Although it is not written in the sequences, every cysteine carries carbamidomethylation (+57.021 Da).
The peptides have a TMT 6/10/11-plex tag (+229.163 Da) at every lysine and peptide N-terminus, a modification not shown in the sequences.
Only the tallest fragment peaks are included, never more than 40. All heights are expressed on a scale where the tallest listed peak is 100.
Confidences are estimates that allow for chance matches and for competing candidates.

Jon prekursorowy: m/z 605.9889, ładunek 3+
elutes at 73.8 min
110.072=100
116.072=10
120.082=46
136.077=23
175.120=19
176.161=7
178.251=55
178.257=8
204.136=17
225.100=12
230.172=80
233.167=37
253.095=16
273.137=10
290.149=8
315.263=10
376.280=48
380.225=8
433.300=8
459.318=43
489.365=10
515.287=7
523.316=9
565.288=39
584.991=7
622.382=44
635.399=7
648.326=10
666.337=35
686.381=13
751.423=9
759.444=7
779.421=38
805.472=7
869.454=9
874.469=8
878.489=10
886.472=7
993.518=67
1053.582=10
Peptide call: YGDTLVDHYM[Oxidation]K 99%
Precursor mass error: +9.4 ppm | Bond coverage: 8 of 10 | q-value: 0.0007 | Protein match: Transcriptional regulator, TetR family (Dhaf_3959, B8FSI4) | Organism: Desulfitobacterium hafniense | Residues the ladder does not order: Y1-D3
Interpreted peaks:
110.072=100 (H immonium)
116.072=10 (unknown)
120.082=46 (unknown)
136.077=23 (Y immonium)
175.120=19 (unknown)
176.161=7 (unknown)
178.251=55 (unknown)
178.257=8 (unknown)
204.136=17 (unknown)
225.100=12 (int(DH-CO))
230.172=80 (whole tag)
233.167=37 (unknown)
253.095=16 (int(DH))
273.137=10 (unknown)
290.149=8 (unknown)
315.263=10 (unknown)
376.280=48 (y1)
380.225=8 (unknown)
433.300=8 (unknown)
459.318=43 (y2-CH4SO)
489.365=10 (unknown)
515.287=7 (unknown)
523.316=9 (y2)
565.288=39 (b3)
584.991=7 (unknown)
622.382=44 (y3-CH4SO)
635.399=7 (unknown)
648.326=10 (b4-H2O)
666.337=35 (b4)
686.381=13 (y3)
751.423=9 (a5)
759.444=7 (y4-CH4SO)
779.421=38 (b5)
805.472=7 (unknown)
869.454=9 (unknown)
874.469=8 (y5-CH4SO)
878.489=10 (b6)
886.472=7 (unknown)
993.518=67 (b7)
1053.582=10 (unknown)

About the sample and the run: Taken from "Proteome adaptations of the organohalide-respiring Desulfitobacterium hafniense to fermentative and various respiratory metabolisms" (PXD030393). Sample species: Desulfitobacterium hafniense DCB-2. Cleaved with trypsin. The spectra come from Orbitrap Fusion Lumos, and fragmentation was by HCD.